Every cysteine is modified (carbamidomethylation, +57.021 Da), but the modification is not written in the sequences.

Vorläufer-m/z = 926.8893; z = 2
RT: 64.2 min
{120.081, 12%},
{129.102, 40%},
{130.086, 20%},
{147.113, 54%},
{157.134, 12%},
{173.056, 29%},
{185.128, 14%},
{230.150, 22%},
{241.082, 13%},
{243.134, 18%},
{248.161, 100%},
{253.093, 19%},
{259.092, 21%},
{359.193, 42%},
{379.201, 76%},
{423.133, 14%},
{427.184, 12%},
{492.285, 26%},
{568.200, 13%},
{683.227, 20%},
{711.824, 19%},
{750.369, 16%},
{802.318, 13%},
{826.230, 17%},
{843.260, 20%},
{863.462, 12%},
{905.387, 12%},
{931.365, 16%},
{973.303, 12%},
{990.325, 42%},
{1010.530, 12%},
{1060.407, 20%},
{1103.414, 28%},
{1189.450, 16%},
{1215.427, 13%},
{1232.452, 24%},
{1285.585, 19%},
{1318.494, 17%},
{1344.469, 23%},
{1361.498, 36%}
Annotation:
y1+	147.11
y2+	248.16
y3+	379.20
y4+	492.29
y6+	750.37
y7+	863.46
y8+	1010.53
y10+	1285.59
y11++	711.82
b1+	173.06
b4+	568.20
b5+	683.23
b6+	843.26
b7+	990.33
b8+	1103.41
b9+	1232.45
b10+	1361.50
y1-H2O+	129.10
y1-NH3+	130.09
y2-H2O+	230.15
internal-EE-H2O	241.08
internal-LE	243.13
internal-HD	253.09
internal-EE	259.09
internal-DCF	423.13
immonium F	120.08
Proposed peptide: [+43.0058]-EEEHDCFLEEIMTK (almost certain, 99%)
Mods: carbamylation on the N-terminus | Error: -0.8 ppm | Matched intensity: 75% | Protein: Inosine-5'-monophosphate dehydrogenase 2 (IMPDH2, P12268) | Protein's organism: Homo sapiens | Measured neutral mass: 1851.764 Da

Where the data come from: Sample source (organism): Homo sapiens. Sample conditions: clinical group: histologically normal; time: adult; material: monocytes; extract: basic reversed-phase peptide fractionation; method: basic reversed-phase fractionation, LTQ Orbitrap Elite; fraction: 22. The proteins underwent trypsin digestion. Fragmentation | HCD.